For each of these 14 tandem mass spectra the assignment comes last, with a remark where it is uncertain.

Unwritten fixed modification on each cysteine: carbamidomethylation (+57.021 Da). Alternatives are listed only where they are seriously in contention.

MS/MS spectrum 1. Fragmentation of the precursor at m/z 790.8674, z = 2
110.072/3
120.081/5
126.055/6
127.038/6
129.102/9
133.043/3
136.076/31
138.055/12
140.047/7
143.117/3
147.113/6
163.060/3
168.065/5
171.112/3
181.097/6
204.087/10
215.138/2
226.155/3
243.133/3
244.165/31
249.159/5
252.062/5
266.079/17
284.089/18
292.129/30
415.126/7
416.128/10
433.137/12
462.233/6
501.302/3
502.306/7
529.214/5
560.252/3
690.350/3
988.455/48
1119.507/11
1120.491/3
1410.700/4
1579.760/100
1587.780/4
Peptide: AVYQMPTENDDLGK - probable
PTMs: none; Molecular formula: C67H105N17O25S; Monoisotopic mass: 1579.7188 Da; Taxon: Nematostella vectensis; Residues whose order the peaks leave open: A1-V2, Y3-Q4, P6-G13
Fragment ions:
m/z 147.11: y1+
m/z 988.46: y9+
m/z 560.25: y10++
m/z 171.11: b2+
m/z 462.23: b4+
m/z 129.10: y1-H2O+
m/z 143.12: a2+
m/z 136.08: immonium Y

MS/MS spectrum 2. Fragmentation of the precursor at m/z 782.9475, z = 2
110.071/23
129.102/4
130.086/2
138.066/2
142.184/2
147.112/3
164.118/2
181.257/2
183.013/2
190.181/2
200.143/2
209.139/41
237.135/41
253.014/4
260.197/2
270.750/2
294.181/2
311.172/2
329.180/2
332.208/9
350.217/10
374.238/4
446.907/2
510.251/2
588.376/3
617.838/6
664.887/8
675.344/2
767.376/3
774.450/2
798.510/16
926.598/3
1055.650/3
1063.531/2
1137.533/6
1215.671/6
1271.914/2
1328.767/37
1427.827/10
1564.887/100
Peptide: HVICEKPITLNLK - secure
PTMs: only the fixed ones; Molecular formula: C70H121N19O19S; Monoisotopic mass: 1563.8807 Da; Taxon: Nematostella vectensis; Residues whose order the peaks leave open: P7-I8, T9-L10
Fragment ions:
m/z 147.11: y1+
m/z 260.20: y2+
m/z 374.24: y3+
m/z 588.38: y5+
m/z 798.51: y7+
m/z 926.60: y8+
m/z 1055.65: y9+
m/z 1215.67: y10+
m/z 1328.77: y11+
m/z 664.89: y11++
m/z 1427.83: y12+
m/z 237.14: b2+
m/z 350.22: b3+
m/z 510.25: b4+
m/z 767.38: b6+
m/z 129.10: y1-H2O+
m/z 130.09: y1-NH3+
m/z 332.21: b3-H2O+
m/z 209.14: a2+
m/z 1564.89: precursor+
m/z 311.17: internal-TLN-H2O
m/z 329.18: internal-TLN
m/z 110.07: immonium H

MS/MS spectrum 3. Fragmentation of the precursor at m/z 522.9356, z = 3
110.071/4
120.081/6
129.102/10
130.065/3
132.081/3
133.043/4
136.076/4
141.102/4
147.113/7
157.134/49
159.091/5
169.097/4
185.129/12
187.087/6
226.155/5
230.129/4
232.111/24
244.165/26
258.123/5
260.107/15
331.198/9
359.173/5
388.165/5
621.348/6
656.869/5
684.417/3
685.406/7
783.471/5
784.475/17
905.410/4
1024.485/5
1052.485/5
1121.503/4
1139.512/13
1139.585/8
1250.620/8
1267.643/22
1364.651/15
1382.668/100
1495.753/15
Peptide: ALDQIRDNYFSPK - secure
PTMs: none; Molecular formula: C70H107N19O22; Monoisotopic mass: 1565.7838 Da; Taxon: Nematostella vectensis; Residues whose order the peaks leave open: I5-F10
Fragment ions:
m/z 147.11: y1+
m/z 244.17: y2+
m/z 331.20: y3+
m/z 1139.59: y9+
m/z 1267.64: y10+
m/z 1382.67: y11+
m/z 1495.75: y12+
m/z 185.13: b2+
m/z 129.10: y1-H2O+
m/z 226.16: y2-H2O+
m/z 1250.62: y10-NH3+
m/z 1364.65: y11-H2O+
m/z 157.13: a2+
m/z 120.08: immonium F
m/z 136.08: immonium Y

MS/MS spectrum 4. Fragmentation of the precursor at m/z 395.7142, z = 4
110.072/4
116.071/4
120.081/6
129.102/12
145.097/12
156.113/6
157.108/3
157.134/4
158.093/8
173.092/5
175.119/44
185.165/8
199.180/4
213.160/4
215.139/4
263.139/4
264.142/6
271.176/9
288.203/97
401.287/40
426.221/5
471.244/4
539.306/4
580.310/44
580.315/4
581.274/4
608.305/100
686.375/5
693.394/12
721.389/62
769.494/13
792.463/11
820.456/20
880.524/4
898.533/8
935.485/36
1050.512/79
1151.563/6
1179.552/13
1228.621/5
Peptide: RQWHLVDDELLR - secure
PTMs: none; Molecular formula: C70H110N22O20; Monoisotopic mass: 1578.8267 Da; Taxon: Nematostella vectensis; Residues whose order the peaks leave open: R1-W3
Fragment ions:
m/z 175.12: y1+
m/z 288.20: y2+
m/z 401.29: y3+
m/z 471.24: b3+
m/z 608.31: b4+
m/z 721.39: b5+
m/z 820.46: b6+
m/z 935.49: b7+
m/z 1050.51: b8+
m/z 1179.55: b9+
m/z 157.11: y1-H2O+
m/z 158.09: y1-NH3+
m/z 271.18: y2-NH3+
m/z 581.27: b9-H2O++
m/z 580.31: a4+
m/z 693.39: a5+
m/z 792.46: a6+
m/z 1151.56: a9+
m/z 185.17: internal-LV-CO
m/z 213.16: internal-LV
m/z 110.07: immonium H

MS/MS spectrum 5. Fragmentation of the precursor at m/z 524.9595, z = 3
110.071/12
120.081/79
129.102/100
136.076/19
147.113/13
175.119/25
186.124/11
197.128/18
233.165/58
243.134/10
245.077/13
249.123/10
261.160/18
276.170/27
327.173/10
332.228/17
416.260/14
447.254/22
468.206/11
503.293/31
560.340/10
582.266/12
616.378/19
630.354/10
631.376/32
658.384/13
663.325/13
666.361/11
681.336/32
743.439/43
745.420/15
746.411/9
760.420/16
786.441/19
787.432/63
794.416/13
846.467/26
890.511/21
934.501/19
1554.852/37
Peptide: QLDELKTELSQLR - secure
PTMs: none; Molecular formula: C67H117N19O24; Monoisotopic mass: 1571.8519 Da; Taxon: Nematostella vectensis; Residues whose order the peaks leave open: Q1-L2, D3-K6, Q11-L12
Fragment ions:
m/z 175.12: y1+
m/z 416.26: y3+
m/z 503.29: y4+
m/z 616.38: y5+
m/z 745.42: y6+
m/z 846.47: y7+
m/z 666.36: y11++
m/z 468.21: b4-H2O+

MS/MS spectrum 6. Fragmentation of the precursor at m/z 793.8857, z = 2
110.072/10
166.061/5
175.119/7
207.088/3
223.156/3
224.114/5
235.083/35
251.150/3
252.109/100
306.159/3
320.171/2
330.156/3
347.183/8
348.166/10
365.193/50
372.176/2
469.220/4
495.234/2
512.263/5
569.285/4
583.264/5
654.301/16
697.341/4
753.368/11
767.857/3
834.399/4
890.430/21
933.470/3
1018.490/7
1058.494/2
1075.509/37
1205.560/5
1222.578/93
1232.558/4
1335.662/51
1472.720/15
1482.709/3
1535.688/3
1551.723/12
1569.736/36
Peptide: NHIFGQHVANYMR - secure
PTMs: none; Molecular formula: C70H103N23O18S; Monoisotopic mass: 1585.7572 Da; Taxon: Nematostella vectensis; Residues whose order the peaks leave open: none
Fragment ions:
m/z 175.12: y1+
m/z 306.16: y2+
m/z 469.22: y3+
m/z 583.26: y4+
m/z 654.30: y5+
m/z 753.37: y6+
m/z 890.43: y7+
m/z 1018.49: y8+
m/z 1075.51: y9+
m/z 1222.58: y10+
m/z 1335.66: y11+
m/z 1472.72: y12+
m/z 252.11: b2+
m/z 365.19: b3+
m/z 512.26: b4+
m/z 569.29: b5+
m/z 697.34: b6+
m/z 834.40: b7+
m/z 933.47: b8+
m/z 1205.56: y10-NH3+
m/z 235.08: b2-NH3+
m/z 347.18: b3-H2O+
m/z 348.17: b3-NH3+
m/z 495.23: b4-NH3+
m/z 224.11: a2+
m/z 223.16: internal-HI-CO
m/z 251.15: internal-HI
m/z 110.07: immonium H

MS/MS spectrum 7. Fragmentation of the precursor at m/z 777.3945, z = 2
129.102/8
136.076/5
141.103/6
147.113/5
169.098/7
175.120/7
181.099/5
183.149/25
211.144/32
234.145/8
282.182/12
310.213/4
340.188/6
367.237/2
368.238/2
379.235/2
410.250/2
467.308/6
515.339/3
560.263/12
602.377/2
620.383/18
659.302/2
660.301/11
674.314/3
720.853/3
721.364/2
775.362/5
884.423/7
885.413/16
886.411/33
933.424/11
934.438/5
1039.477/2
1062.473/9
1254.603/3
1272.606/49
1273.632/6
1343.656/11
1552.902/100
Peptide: LPAPIEGTTNPNDSK - secure
PTMs: none; Molecular formula: C66H108N18O25; Monoisotopic mass: 1552.7733 Da; Taxon: Nematostella vectensis; Residues whose order the peaks leave open: G7-T8, P11-D13
Fragment ions:
m/z 147.11: y1+
m/z 234.15: y2+
m/z 560.26: y5+
m/z 674.31: y6+
m/z 775.36: y7+
m/z 933.42: y9+
m/z 1062.47: y10+
m/z 1272.61: y12+
m/z 1343.66: y13+
m/z 720.85: y14++
m/z 211.14: b2+
m/z 282.18: b3+
m/z 379.24: b4+
m/z 129.10: y1-H2O+
m/z 1254.60: y12-H2O+
m/z 183.15: a2+
m/z 141.10: internal-PA-CO
m/z 169.10: internal-PA
m/z 340.19: internal-PIE

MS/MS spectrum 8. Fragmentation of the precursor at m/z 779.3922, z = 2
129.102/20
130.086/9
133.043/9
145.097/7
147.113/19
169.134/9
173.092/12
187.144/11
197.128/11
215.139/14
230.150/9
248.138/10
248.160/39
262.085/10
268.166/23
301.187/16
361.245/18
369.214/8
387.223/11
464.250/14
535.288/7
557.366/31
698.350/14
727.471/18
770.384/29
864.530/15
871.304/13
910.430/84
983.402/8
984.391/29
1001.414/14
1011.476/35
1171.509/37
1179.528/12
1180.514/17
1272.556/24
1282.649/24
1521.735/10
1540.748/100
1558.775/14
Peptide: QFCEEHGLPVITK - secure
PTMs: only the fixed ones; Molecular formula: C69H108N18O21S; Monoisotopic mass: 1556.7657 Da; Residues whose order the peaks leave open: Q1-F2, C3-E5, G7-L8, P9-V10
Fragment ions:
m/z 147.11: y1+
m/z 248.16: y2+
m/z 361.25: y3+
m/z 557.37: y5+
m/z 727.47: y7+
m/z 864.53: y8+
m/z 1282.65: y11+
m/z 1001.41: b8+
m/z 129.10: y1-H2O+
m/z 130.09: y1-NH3+
m/z 230.15: y2-H2O+
m/z 871.30: b7-NH3+
m/z 983.40: b8-H2O+
m/z 984.39: b8-NH3+
m/z 1179.53: b10-H2O+
m/z 1180.51: b10-NH3+
m/z 248.14: a2+
m/z 770.38: precursor-H2O++
m/z 268.17: internal-GLP
m/z 133.04: immonium C(cam)

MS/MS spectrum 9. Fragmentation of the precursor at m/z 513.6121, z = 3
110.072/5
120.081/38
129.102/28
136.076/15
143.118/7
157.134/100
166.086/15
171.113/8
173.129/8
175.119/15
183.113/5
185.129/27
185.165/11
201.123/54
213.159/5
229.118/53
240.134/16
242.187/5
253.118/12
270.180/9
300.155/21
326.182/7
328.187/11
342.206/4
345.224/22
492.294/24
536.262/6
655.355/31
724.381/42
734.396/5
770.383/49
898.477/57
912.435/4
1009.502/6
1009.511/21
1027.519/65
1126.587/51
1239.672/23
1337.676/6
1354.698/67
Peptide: ALDLVEKDYFGLR - secure
PTMs: none; Molecular formula: C71H111N17O21; Monoisotopic mass: 1537.8140 Da; Taxon: Nematostella vectensis; Residues whose order the peaks leave open: G11-L12
Fragment ions:
m/z 175.12: y1+
m/z 345.22: y3+
m/z 492.29: y4+
m/z 655.36: y5+
m/z 770.38: y6+
m/z 898.48: y7+
m/z 1027.52: y8+
m/z 1126.59: y9+
m/z 1239.67: y10+
m/z 1354.70: y11+
m/z 734.40: y12++
m/z 185.13: b2+
m/z 300.16: b3+
m/z 1009.51: y8-H2O+
m/z 1337.68: y11-NH3+
m/z 157.13: a2+
m/z 143.12: internal-GL-CO
m/z 171.11: internal-GL
m/z 185.17: internal-LV-CO
m/z 201.12: internal-LD-CO
m/z 213.16: internal-LV
m/z 229.12: internal-LD
m/z 328.19: internal-DLV
m/z 120.08: immonium F
m/z 136.08: immonium Y

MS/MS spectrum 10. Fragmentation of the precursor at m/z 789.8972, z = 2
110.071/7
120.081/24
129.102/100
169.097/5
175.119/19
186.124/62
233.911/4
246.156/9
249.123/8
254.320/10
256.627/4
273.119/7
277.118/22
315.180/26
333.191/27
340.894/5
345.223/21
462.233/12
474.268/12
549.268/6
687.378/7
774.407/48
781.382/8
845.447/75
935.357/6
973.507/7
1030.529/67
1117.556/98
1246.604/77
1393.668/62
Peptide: GKFESGQASNVEVAR - secure
PTMs: none; Molecular formula: C66H107N21O24; Monoisotopic mass: 1577.7798 Da; Taxon: Nematostella vectensis; Residues whose order the peaks leave open: G1-K2, N10-V11
Fragment ions:
m/z 175.12: y1+
m/z 246.16: y2+
m/z 345.22: y3+
m/z 474.27: y4+
m/z 687.38: y6+
m/z 774.41: y7+
m/z 845.45: y8+
m/z 973.51: y9+
m/z 1030.53: y10+
m/z 1117.56: y11+
m/z 1246.60: y12+
m/z 1393.67: y13+
m/z 186.12: b2+
m/z 333.19: b3+
m/z 462.23: b4+
m/z 549.27: b5+
m/z 169.10: b2-NH3+
m/z 315.18: b3-H2O+
m/z 781.38: precursor-NH3++
m/z 249.12: internal-FE-CO
m/z 273.12: internal-SGQ
m/z 277.12: internal-FE
m/z 120.08: immonium F

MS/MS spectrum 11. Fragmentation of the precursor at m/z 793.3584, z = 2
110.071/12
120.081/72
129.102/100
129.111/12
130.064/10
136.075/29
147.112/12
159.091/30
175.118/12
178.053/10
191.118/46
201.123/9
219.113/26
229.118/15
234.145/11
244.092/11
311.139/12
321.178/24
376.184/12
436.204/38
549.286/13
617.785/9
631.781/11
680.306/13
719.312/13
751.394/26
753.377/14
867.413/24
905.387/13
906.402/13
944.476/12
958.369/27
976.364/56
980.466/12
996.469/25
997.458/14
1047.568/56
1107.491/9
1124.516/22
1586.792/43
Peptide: AFDQQENGFIDSSK - secure
PTMs: none; Molecular formula: C68H100N18O26; Monoisotopic mass: 1584.7056 Da; Taxon: Nematostella vectensis; Residues whose order the peaks leave open: A1-F2, D3-Q4, G8-F9
Fragment ions:
m/z 147.11: y1+
m/z 234.15: y2+
m/z 321.18: y3+
m/z 436.20: y4+
m/z 549.29: y5+
m/z 753.38: y7+
m/z 867.41: y8+
m/z 996.47: y9+
m/z 1124.52: y10+
m/z 219.11: b2+
m/z 719.31: b6+
m/z 129.10: y1-H2O+
m/z 1107.49: y10-NH3+
m/z 617.79: y11-H2O++
m/z 191.12: a2+
m/z 376.18: internal-FID
m/z 120.08: immonium F

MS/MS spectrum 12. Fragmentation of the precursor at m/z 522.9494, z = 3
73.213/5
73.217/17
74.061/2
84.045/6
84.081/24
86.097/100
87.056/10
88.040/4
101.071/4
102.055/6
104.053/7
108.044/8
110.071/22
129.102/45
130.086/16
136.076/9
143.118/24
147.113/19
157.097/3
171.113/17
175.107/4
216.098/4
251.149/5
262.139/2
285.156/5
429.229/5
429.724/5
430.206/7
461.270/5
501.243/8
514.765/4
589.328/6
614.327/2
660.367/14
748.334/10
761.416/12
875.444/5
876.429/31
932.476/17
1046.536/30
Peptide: TTHLITKEEMVHK - uncertain
Fragment ions:
m/z 147.11: y1+
m/z 74.06: y1++
m/z 129.10: y1-H2O+
m/z 130.09: y1-NH3+
m/z 175.11: a2+
m/z 84.05: immonium E-H2O
m/z 84.08: immonium K-NH3
m/z 86.10: immonium L/I
m/z 102.06: immonium E
m/z 104.05: immonium M
m/z 110.07: immonium H

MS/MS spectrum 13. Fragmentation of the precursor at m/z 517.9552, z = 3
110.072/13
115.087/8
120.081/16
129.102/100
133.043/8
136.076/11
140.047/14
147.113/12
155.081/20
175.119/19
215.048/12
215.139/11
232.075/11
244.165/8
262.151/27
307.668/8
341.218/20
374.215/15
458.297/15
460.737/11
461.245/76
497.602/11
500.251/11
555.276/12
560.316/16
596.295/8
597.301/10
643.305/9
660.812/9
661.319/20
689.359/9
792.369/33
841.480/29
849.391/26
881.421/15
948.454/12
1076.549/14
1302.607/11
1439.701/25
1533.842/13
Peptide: QYKPPPPASQPLTK - probable
PTMs: none; Molecular formula: C72H114N18O20; Monoisotopic mass: 1550.8457 Da; Taxon: Nematostella vectensis; Residues whose order the peaks leave open: Q1-P5, P7-Q10, P11-T13
Fragment ions:
m/z 147.11: y1+
m/z 458.30: y4+
m/z 841.48: y8+
m/z 307.67: b5++
m/z 129.10: y1-H2O+
m/z 500.25: b4-NH3+
m/z 597.30: b5-NH3+
m/z 1076.55: b10-H2O+
m/z 136.08: immonium Y

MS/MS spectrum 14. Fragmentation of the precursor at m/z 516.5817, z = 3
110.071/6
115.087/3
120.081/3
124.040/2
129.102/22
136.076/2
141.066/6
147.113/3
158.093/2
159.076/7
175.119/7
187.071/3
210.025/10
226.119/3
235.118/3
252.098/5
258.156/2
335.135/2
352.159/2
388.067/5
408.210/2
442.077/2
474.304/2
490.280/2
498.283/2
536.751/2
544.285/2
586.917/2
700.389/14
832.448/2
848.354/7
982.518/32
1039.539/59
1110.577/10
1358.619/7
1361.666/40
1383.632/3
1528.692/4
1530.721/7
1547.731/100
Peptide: FGRDQEDNAPSRR - probable
PTMs: none; Molecular formula: C62H98N24O23; Monoisotopic mass: 1546.7237 Da; Taxon: Nematostella vectensis; Residues whose order the peaks leave open: F1-E6, N8-A9, P10-R12
Fragment ions:
m/z 175.12: y1+
m/z 258.16: y4++
m/z 700.39: y6+
m/z 408.21: y7++
m/z 848.35: b7+
m/z 158.09: y1-NH3+
m/z 498.28: y4-NH3+
m/z 1383.63: y12-NH3+
m/z 1547.73: precursor+
m/z 120.08: immonium F

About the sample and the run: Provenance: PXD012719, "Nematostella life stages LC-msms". Sample source (organism): Nematostella vectensis. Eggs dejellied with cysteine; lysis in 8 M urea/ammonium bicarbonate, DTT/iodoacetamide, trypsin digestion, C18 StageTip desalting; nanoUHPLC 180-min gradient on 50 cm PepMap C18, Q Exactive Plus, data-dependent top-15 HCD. The proteins were cleaved with trypsin. Peaks come from MaxQuant's processed lists, in which most multiply charged fragments are given as 1+.